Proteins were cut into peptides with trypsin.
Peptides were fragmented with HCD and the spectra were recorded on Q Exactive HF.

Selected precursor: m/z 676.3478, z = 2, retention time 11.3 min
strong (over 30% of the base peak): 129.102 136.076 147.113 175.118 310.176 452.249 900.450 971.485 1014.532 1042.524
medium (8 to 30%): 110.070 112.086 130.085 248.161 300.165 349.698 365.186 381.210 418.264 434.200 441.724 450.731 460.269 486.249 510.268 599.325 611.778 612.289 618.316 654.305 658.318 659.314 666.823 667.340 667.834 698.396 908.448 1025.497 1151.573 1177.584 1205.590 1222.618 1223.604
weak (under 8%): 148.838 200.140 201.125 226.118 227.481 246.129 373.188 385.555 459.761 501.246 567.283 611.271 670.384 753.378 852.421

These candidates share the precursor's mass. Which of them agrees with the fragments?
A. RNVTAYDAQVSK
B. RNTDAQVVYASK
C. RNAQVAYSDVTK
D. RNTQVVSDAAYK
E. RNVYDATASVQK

D (RNTQVVSDAAYK).

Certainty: near certain, 99%
Ions assigned:
imm R-NH3: 112.086
y1-H2O: 129.102
y1-NH3: 130.085
imm Y: 136.076
y1: 147.113
y2: 310.176
b6^2: 349.698
y3: 381.210
b8-H2O^2: 441.724
b8^2: 450.731
y4: 452.249
b9^2: 486.249
y5: 567.283
b5: 599.325
y6: 654.305
prec-H2O^2: 667.340
prec-NH3^2: 667.834
b6: 698.396
y7: 753.378
b8: 900.450
b9: 971.485
a10: 1014.532
b10-NH3: 1025.497
b10: 1042.524
y11-H2O: 1177.584
b11: 1205.590